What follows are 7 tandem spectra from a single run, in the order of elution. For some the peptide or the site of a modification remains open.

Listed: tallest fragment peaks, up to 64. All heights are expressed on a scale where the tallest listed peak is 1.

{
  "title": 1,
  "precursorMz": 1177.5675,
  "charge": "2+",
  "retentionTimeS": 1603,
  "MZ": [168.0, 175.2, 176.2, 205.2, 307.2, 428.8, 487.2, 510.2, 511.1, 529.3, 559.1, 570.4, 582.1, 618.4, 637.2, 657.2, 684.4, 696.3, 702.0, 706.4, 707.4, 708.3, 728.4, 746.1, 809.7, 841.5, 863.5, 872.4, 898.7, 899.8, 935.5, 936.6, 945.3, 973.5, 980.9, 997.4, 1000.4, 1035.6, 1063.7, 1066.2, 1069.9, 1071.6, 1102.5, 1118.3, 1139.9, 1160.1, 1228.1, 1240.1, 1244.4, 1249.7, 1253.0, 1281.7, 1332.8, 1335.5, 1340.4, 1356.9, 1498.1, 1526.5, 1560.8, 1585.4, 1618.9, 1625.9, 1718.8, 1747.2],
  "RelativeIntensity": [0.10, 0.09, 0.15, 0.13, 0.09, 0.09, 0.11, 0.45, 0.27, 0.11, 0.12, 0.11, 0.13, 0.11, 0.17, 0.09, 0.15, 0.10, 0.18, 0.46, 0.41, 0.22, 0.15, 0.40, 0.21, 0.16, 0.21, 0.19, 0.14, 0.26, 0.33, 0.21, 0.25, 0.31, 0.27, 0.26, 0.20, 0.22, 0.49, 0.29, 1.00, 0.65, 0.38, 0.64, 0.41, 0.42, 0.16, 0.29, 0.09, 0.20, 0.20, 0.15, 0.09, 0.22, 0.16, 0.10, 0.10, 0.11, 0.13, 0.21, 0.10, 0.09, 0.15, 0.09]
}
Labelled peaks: 510.2 y(4), 696.3 y(6) +SV, 1102.5 y(10), 1332.8 y(12) +TE, 1560.8 y(14) +EV, 1718.8 y(16) +GT, 618.4 b(7)-H2O, 1335.5 b(14)-H2O, 175.2 y(1) or b(2)
Call: SSTSSSVGTEVTETPAHSVPHTR
Match confidence: 90%
Matched intensity: 12%
Source protein: Neuron navigator 1 (Nav1, Q8CH77)
Residues the ladder does not order: S1-V7, G8-T9, E10-V11, T12-E13, T14-H17, S18-V19, P20-R23

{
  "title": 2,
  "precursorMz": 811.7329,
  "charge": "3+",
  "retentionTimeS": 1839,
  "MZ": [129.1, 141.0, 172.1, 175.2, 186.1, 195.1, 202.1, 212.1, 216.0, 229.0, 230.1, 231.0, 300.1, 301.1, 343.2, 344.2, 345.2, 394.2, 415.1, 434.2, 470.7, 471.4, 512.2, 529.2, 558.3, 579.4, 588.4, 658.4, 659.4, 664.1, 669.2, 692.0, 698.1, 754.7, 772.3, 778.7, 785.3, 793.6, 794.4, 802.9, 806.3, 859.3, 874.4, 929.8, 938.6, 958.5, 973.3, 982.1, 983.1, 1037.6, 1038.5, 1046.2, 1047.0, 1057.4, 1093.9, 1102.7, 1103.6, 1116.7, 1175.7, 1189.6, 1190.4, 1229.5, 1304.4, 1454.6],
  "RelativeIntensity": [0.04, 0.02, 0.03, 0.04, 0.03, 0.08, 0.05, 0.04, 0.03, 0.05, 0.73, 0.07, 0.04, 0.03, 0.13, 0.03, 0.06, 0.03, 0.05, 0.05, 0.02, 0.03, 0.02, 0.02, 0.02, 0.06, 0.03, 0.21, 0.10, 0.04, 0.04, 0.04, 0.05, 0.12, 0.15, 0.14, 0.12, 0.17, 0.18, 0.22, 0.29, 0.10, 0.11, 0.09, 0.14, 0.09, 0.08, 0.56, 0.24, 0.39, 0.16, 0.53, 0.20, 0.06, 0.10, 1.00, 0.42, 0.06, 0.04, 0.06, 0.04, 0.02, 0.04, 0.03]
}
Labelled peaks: 1175.7 y(10), 588.4 y(10)++, 938.6 y(16)++, 982.1 y(17)++ +S, 1046.2 y(18)++ +Q, 1102.7 y(19)++ +I, 230.1 b(2) +TQ, 343.2 b(3) +I, 558.3 b(5) +QS, 859.3 b(15)++, 129.1 y(1)-H2O, 579.4 y(10)-H2O++, 772.3 y(20)-H2O+++, 212.1 b(2)-H2O, 202.1 a(2), 658.4 a(6), 874.4 y(15)++ or a(8), 929.8 y(16)-H2O++ or y(16)-NH3++, 1093.9 y(19)-H2O++ or y(19)-NH3++
Call: TQIQSQESDLKSQEDDLNRAK
Match confidence: 90%
Matched intensity: 50%
Source protein: Epidermal growth factor receptor substrate 15-like 1 (Eps15l1, Q60902)
Residues the ladder does not order: T1-Q2, Q6-K11, S12-D15, D16-K21

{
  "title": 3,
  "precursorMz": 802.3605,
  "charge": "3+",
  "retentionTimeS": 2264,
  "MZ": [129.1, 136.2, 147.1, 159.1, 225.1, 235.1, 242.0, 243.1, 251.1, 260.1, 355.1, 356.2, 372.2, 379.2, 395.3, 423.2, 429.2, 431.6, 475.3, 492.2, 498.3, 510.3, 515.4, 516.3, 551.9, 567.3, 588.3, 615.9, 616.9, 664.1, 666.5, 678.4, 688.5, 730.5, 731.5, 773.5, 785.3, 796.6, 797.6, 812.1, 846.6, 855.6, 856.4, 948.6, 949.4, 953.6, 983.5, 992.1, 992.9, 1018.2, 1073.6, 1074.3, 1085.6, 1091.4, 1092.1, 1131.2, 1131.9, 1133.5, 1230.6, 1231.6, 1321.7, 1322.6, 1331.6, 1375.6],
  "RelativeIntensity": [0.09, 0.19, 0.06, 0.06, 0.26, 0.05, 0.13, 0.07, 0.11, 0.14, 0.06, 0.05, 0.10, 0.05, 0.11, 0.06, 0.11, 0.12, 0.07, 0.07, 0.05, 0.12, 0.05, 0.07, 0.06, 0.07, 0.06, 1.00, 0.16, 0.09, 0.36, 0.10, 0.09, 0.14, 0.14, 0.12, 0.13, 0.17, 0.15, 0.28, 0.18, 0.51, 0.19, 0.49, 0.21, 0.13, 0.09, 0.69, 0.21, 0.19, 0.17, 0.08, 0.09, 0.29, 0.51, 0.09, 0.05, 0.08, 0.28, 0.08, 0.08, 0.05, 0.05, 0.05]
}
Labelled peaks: 147.1 y(1) +K, 678.4 y(6), 475.3 y(9)++ +SPS, 1133.5 y(11) +PS, 567.3 y(11)++, 1230.6 y(12) +P, 615.9 y(12)++, 1331.6 y(13) +T, 666.5 y(13)++, 730.5 y(14)++ +Q, 855.6 y(16)++ +SY, 948.6 y(17)++ +W, 992.1 y(18)++ +S, 1073.6 y(19)++ +Y, 1131.2 y(20)++ +D, 260.1 b(3) +GSD, 423.2 b(4) +Y, 510.3 b(5) +S, 588.3 b(10)++, 129.1 y(1)-H2O, 372.2 y(3)-H2O, 846.6 y(16)-H2O++, 242.0 b(3)-H2O, 492.2 b(5)-H2O, 812.1 y(15)++ or b(15)-H2O++, 796.6 p-H2O+++, 136.2 imm(Y), 159.1 imm(W), 1231.6 y(12) iso1
Call: GSDYSWSYQTPPSSPSSSNSRK
Match confidence: 99%
Matched intensity: 58%
Source protein: Protein MTSS 2 (Mtss2, Q6P9S0)
Residues the ladder does not order: G1-S2, S7-Y8, P12-S13, S14-S16, S17-R21

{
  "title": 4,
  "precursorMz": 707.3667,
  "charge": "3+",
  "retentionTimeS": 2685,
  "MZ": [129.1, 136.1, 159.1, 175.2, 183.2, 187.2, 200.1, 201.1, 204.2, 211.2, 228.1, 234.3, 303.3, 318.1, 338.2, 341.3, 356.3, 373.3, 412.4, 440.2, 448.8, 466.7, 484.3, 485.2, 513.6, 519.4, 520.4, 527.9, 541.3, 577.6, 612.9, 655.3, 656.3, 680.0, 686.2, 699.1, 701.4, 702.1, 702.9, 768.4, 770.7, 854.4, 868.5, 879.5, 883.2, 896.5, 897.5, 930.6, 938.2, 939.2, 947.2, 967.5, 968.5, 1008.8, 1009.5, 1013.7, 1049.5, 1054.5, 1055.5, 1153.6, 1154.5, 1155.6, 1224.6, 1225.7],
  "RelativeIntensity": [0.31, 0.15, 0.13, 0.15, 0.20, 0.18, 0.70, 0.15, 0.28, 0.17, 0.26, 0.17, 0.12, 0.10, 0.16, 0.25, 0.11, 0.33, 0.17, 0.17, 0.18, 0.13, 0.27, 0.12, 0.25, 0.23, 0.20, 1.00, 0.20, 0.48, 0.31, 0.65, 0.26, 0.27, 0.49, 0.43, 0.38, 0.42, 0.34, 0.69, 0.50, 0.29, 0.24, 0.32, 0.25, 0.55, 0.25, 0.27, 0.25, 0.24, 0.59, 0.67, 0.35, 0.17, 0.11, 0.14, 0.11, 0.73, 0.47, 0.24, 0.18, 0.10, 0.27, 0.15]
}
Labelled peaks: 204.2 y(2) +GK, 341.3 y(3) +H, 541.3 y(5) +EA, 655.3 y(6) +N, 768.4 y(7) +L, 896.5 y(8) +Q, 448.8 y(8)++, 967.5 y(9) +A, 484.3 y(9)++, 883.2 y(16)++, 947.2 y(17)++ +Q, 228.1 b(2) +NL, 356.3 b(3) +Q, 868.5 b(7), 1054.5 b(9) +GE, 527.9 b(9)++, 1153.6 b(10) +V, 577.6 b(10)++, 1224.6 b(11) +A, 612.9 b(11)++, 129.1 y(1)-H2O, 187.2 y(2)-NH3, 1049.5 y(10)-NH3, 211.2 b(2)-NH3, 338.2 b(3)-H2O, 200.1 a(2), 701.4 p-H2O+++, 656.3 y(6) iso1, 968.5 y(9) iso1, 1055.5 b(9) iso1, 1154.5 b(10) iso1, 1225.7 b(11) iso1
Call: NLQNRLEGEVAQLNEAHGK
Match confidence: 99%
Matched intensity: 61%
Source protein: Family with sequence similarity 184, member A (Fam184a, E9PW83)
Residues the ladder does not order: N1-L2, N4-E7, G8-E9, E15-A16, G18-K19

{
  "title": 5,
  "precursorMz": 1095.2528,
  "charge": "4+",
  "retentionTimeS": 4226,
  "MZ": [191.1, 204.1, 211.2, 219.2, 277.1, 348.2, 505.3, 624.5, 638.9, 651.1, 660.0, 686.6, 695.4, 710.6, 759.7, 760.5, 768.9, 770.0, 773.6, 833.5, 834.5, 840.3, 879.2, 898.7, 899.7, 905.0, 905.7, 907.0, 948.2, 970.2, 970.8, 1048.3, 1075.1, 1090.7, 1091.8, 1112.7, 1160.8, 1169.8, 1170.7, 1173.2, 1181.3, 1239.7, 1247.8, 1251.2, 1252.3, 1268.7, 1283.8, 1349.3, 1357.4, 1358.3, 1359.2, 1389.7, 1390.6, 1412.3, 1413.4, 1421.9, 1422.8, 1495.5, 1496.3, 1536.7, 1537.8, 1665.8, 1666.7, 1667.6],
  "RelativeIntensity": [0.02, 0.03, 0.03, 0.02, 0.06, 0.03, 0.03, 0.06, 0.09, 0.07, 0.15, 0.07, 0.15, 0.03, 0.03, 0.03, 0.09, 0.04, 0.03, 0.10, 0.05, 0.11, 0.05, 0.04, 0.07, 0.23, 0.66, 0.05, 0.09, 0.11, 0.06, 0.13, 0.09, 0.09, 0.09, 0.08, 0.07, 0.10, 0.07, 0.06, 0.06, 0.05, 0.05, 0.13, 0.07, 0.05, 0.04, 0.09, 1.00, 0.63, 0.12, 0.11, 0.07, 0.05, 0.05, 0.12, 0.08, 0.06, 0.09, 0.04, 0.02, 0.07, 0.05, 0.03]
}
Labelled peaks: 505.3 y(5), 1048.3 y(20)++, 1112.7 y(21)++ +E, 1169.8 y(22)++ +N, 1251.2 y(23)++ +Y, 1357.4 y(25)++ +PD, 1421.9 y(26)++ +E, 948.2 y(26)+++, 1495.5 y(27)++ +F, 773.6 b(7), 624.5 b(11)++, 660.0 b(12)++ +A, 1389.7 b(13) +A, 695.4 b(13)++, 1536.7 b(14) +F, 768.9 b(14)++, 1665.8 b(15) +E, 833.5 b(15)++, 1390.6 b(13) iso1, 1537.8 b(14) iso1, 1666.7 b(15) iso1
Call: LSSDLTRETDEAAFEPDYNESDSESNVSVKEEEAVASISK
Match confidence: 90%
Matched intensity: 41%
Source protein: E3 ubiquitin-protein ligase RBBP6 (Rbbp6, P97868)
Residues the ladder does not order: L1-R7, E8-E11, P16-D17, S21-V35, A36-K40

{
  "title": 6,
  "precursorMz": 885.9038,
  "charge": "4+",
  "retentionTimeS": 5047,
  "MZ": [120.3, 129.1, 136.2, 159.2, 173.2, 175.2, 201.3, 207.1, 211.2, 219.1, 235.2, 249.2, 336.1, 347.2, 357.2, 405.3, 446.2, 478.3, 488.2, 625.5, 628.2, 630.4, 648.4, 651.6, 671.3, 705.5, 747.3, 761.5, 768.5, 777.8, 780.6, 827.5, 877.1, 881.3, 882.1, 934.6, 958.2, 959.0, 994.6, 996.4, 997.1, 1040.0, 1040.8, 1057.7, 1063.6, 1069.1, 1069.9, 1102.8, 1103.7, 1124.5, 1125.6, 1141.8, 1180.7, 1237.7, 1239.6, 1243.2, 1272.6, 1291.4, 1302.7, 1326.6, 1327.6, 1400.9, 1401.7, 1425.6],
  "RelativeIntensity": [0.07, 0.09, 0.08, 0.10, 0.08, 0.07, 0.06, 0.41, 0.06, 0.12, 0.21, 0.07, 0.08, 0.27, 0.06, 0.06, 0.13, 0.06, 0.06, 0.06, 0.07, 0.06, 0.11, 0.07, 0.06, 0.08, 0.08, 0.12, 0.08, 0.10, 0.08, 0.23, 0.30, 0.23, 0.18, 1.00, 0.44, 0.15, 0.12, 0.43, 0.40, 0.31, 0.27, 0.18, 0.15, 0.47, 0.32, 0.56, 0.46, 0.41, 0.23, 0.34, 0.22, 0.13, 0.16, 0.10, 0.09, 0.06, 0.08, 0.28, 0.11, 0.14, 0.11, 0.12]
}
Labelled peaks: 478.3 b(4), 1326.6 b(11), 1243.2 b(21)++, 129.1 y(1)-H2O, 1425.6 y(12) or b(12), 136.2 imm(Y), 1327.6 b(11) iso1
Call: ETC(+57.02)SC(+57.02)LYNINAVPEEPHTIQQDMLC(+57.02)AGYVK
Match confidence: 50%

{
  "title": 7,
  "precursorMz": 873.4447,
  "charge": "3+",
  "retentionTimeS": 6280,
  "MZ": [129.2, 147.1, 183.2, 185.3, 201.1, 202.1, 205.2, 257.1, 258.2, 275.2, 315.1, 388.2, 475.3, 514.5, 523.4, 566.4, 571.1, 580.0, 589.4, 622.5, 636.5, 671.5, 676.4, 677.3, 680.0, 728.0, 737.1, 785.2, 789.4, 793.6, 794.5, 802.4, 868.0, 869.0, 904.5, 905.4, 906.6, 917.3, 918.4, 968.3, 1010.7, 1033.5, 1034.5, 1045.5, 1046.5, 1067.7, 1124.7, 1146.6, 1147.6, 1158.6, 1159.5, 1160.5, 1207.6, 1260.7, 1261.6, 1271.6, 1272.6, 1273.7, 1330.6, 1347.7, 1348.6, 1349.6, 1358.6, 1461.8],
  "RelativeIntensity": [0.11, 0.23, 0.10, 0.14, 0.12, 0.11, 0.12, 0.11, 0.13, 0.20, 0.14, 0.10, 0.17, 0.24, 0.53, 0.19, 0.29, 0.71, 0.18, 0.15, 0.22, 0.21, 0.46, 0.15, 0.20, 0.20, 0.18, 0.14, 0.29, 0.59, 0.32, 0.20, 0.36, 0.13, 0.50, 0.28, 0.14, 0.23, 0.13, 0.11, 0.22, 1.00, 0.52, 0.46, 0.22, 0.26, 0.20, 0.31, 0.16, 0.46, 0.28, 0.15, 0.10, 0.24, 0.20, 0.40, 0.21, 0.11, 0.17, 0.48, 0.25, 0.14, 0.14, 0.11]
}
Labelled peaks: 147.1 y(1) +K, 275.2 y(2) +Q, 388.2 y(3) +I, 475.3 y(4) +S, 589.4 y(5) +N, 676.4 y(6) +S, 789.4 y(7) +L, 904.5 y(8) +D, 1033.5 y(9) +E, 1146.6 y(10) +L, 1260.7 y(11) +N, 1347.7 y(12) +S, 802.4 b(7), 917.3 b(8) +D, 1045.5 b(9) +Q, 523.4 b(9)++, 1158.6 b(10) +L, 580.0 b(10)++, 1271.6 b(11) +L, 636.5 b(11)++, 1358.6 b(12) +S, 680.0 b(12)++, 737.1 b(13)++ +N, 793.6 b(14)++ +L, 257.1 y(2)-H2O, 205.2 a(2), 677.3 y(6) iso1, 905.4 y(8) iso1, 918.4 b(8) iso1, 1034.5 y(9) iso1, 1046.5 b(9) iso1, 1147.6 y(10) iso1, 1159.5 b(10) iso1, 1261.6 y(11) iso1, 1272.6 b(11) iso1, 1348.6 y(12) iso1
Call: TMADRNLDQLLSNLEDLSNSIQK
Match confidence: 99%
Matched intensity: 70%
Source protein: Coiled-coil domain-containing protein 28B (Ccdc28b, Q8CEG5)
Residues the ladder does not order: T1-L7

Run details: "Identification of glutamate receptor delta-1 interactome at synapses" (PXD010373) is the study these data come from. Taxonomy: Mus musculus. The study maps proteins that bind the glutamate receptor delta-1 (GluD1) at developing synapses, to explain how it organises inhibitory synapses. GluD1 was immunoprecipitated from synaptic membrane fractions of postnatal day 15 mouse brains in three independent replicates, each compared with a control pull-down using total rabbit IgG. The sample: strain: Swiss; material: brain synaptic membrane fraction; time: postnatal day 15; extract: immunoprecipitation, on-bead tryptic digest. The protease used was trypsin. Note that the data were acquired on Orbitrap Fusion Lumos with HCD fragmentation. Fragment m/z values are accurate only to about 0.5.